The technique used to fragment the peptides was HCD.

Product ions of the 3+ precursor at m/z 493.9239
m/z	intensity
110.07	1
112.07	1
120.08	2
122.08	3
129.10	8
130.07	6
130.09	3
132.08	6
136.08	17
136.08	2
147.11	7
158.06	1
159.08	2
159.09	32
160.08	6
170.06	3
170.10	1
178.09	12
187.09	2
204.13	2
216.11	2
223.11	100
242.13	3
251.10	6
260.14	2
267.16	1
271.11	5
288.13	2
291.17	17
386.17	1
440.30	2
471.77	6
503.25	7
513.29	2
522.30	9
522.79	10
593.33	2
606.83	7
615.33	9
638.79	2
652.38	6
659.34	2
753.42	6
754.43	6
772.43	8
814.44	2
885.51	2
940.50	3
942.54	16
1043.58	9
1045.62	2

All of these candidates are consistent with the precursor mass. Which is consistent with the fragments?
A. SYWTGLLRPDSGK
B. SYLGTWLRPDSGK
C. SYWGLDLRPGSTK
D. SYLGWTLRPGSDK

A

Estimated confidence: high
Peaks accounted for:
223.11 a2
159.09 W immonium
136.08 Y immonium
291.17 y3
942.54 y9
522.79 y10++ isotope
615.33 y11++
522.30 y10++
1043.58 y10
129.10 y1-H2O
772.43 y7
606.83 y11-NH3++
503.25 y5
147.11 y1
471.77 y9++
251.10 b2
754.43 y7-H2O
130.09 y1-NH3
288.13 internal-WT
885.51 y8
204.13 y2
659.34 y6
513.29 y10-H2O++
260.14 internal-WT-CO